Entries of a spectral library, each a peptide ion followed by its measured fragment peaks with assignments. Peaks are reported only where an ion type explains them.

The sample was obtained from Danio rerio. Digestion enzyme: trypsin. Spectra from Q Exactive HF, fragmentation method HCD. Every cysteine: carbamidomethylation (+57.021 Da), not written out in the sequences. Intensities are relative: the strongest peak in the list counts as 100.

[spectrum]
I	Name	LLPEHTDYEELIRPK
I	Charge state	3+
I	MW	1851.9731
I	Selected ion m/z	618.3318
m/z;Rel. Int.;assignment
147.113;13.3;y1+
199.181;76.7;a2+
227.175;16.4;b2+
400.266;12.2;y3+
513.346;15.9;y4+
542.943;41.8;y13+++
626.435;28.4;y5+
691.853;14.1;y11-H2O++
700.866;39.9;y11++
755.470;12.1;y6+
804.904;21.4;y13-H2O++
813.910;100.0;y13++
Assignment confidence: 99%